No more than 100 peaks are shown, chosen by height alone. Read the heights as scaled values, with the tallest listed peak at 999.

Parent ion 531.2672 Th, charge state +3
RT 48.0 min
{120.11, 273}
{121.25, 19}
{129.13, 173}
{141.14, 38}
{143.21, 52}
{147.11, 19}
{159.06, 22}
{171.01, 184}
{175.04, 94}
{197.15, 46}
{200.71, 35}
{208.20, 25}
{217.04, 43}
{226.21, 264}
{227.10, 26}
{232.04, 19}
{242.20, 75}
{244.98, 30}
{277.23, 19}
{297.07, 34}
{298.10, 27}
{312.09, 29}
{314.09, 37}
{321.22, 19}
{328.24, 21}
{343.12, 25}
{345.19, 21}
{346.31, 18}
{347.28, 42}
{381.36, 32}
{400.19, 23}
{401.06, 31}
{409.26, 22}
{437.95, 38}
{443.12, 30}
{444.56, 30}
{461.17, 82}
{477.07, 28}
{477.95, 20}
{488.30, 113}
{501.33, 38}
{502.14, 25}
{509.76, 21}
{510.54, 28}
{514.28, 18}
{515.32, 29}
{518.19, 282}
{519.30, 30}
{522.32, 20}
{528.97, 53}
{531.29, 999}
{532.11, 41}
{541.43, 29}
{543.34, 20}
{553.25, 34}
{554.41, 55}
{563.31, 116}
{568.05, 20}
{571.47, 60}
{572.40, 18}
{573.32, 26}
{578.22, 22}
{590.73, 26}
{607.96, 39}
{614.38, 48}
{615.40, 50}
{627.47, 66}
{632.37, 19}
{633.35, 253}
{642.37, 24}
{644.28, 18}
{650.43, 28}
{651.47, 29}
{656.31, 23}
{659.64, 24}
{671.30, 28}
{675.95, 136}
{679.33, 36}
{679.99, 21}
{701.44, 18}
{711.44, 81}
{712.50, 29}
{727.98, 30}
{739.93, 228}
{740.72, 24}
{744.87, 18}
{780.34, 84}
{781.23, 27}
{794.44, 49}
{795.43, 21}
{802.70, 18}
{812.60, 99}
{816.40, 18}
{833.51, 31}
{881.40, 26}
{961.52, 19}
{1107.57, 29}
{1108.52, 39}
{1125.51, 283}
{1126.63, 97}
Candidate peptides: {"LGAPKPFTFDGNGDR": "99%"}
Modifications: none | Mass error: +0.4 ppm | Protein: Sulfite reductase [NADPH] hemoprotein beta-component (cysI, A9W4X6) | Protein's organism: Methylorubrum extorquens | Order taken from the database: P6-F7, G13-D14
Fragment annotation: y10 at 1125.51, y5 at 518.19, immonium F at 120.11, y6 at 633.35, y14^2 at 739.93, b2 at 171.01, y12^2 at 675.95, y10^2 at 563.31, b8 at 812.60, y10 isotope at 1126.63, y1 at 175.04, y7 at 780.34, y4 at 461.17, b7 or y13^2 at 711.44, b3 at 242.20, y11^2 at 627.47, b10-H2O^2 at 528.97, a2 at 143.21, y3 at 347.28, y4-H2O at 443.12, y5 isotope at 519.30, y7 isotope at 781.23, y8 at 881.40, b4-H2O at 321.22

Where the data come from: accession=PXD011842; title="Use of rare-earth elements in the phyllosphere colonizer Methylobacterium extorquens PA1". The sample comes from Methylorubrum extorquens PA1. The sample: strain: PA1; material: bacterial cells. Cleaved with trypsin. The spectra come from Orbitrap Fusion, and fragmentation was by HCD. The fragment scans are low resolution (about ±0.5 m/z).